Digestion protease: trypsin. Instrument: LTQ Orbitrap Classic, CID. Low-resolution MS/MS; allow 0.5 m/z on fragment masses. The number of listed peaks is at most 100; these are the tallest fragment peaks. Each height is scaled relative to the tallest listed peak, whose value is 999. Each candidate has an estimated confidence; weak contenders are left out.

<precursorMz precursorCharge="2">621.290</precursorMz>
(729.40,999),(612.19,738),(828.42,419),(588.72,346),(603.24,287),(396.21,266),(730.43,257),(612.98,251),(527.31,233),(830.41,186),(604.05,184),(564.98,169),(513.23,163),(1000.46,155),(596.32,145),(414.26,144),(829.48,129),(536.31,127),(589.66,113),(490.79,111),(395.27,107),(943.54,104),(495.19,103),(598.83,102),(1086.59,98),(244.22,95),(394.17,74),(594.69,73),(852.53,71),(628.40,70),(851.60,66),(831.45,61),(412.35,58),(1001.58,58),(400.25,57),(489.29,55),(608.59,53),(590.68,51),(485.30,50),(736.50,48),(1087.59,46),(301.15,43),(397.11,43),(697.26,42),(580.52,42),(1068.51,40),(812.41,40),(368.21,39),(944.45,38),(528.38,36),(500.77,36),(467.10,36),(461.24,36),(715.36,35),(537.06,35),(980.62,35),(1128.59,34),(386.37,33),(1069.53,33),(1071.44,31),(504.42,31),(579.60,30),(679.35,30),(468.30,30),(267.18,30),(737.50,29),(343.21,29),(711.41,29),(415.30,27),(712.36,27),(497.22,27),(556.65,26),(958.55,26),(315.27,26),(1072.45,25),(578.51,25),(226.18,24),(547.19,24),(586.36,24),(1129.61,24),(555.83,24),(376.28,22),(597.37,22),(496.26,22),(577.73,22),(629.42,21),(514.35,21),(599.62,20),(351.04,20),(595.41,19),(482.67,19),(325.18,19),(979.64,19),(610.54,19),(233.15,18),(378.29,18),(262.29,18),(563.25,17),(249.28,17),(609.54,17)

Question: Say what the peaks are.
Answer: 412.35: y3 +QQH; 527.31: y4 +D; 628.40: y5 +T; 729.40: y6 +T; 828.42: y7 +V; 943.54: y8 +D; 1000.46: y9 +G; 1071.44: y10 +A; 536.31: y10^2; 1128.59: y11 +G; 564.98: y11^2; 414.26: b5; 513.23: b6 +V; 715.36: b8 +TT; 830.41: b9 +D; 958.55: b10 +Q; 1086.59: b11 +Q; 267.18: y2-17; 395.27: y3-17; 711.41: y6-18; 396.21: b5-18; 596.32: b7-18; 812.41: b9-18; 1068.51: b11-18; 485.30: a6; 586.36: a7; 612.19: parent-18^2; 397.11: b5-18 M+1; 415.30: b5 M+1; 514.35: b6 M+1; 528.38: y4 M+1; 597.37: b7-18 M+1; 629.42: y5 M+1; 730.43: y6 M+1; 829.48: y7 M+1; 831.45: b9 M+1; 944.45: y8 M+1; 1001.58: y9 M+1; 1072.45: y10 M+1; 1087.59: b11 M+1; 1129.61: y11 M+1

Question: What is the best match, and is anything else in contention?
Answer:
  IGAGDVTTDQQH (prob. 0.99)

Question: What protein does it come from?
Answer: Porin family protein (DW011_12395, A0A0P0FET4), residues 92 to 103.

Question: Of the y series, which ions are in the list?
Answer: y3, y4, y5, y6, y7, y8, y9, y10 and y11.

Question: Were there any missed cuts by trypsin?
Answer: No site was missed.

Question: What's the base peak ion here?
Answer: You are looking at y6 at m/z 729.40, which corresponds to the last 6 residues (TTDQQH), charge 1+.